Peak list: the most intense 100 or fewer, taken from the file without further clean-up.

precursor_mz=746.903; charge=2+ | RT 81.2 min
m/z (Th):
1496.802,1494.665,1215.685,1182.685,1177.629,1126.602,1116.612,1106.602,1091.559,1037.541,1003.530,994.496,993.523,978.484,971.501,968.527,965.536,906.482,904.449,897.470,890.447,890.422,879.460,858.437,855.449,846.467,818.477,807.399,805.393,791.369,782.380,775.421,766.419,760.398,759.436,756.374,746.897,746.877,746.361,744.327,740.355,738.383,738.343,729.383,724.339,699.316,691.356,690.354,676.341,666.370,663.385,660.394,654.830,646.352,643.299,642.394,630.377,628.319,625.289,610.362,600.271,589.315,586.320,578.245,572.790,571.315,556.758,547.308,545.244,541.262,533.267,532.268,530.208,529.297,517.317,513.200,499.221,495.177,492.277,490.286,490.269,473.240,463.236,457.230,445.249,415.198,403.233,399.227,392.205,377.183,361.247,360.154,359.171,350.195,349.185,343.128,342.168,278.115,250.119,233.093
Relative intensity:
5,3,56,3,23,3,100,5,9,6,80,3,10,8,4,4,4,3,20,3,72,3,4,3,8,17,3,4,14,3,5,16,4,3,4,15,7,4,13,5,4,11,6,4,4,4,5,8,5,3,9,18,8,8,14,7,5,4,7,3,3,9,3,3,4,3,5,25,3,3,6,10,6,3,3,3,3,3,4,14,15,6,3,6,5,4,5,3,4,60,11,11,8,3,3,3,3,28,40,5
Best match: NYVLIDDIGEITK, 99%
Chemical formula: C67H109N15O23; Calculated monoisotopic mass: 1491.7821 Da; Bond coverage: 9 of 12; Organism: Homo sapiens
Ion assignments:
361.247	y3 +ITK
490.286	y4 +E
547.308	y5 +G
660.394	y6 +I
775.421	y7 +D
890.447	y8 +D
1003.530	y9 +I
1116.612	y10 +L
1215.685	y11 +V
278.115	b2 +NY
377.183	b3 +V
490.269	b4 +L
529.297	y5-H2O
359.171	b3-H2O
360.154	b3-NH3
473.240	b4-NH3
586.320	b5-NH3
250.119	a2
349.185	a3
738.383	precursor-NH3²⁺
746.897	precursor²⁺
457.230	int LIDD

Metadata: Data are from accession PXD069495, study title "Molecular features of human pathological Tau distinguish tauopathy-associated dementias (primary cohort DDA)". Organism of origin: Homo sapiens. Sample conditions: material: cerebral cortex; clinical group: Alzheimer disease; extract: sarkosyl-insoluble fraction. The sample was digested using trypsin. The peptides were measured on timsTOF Pro.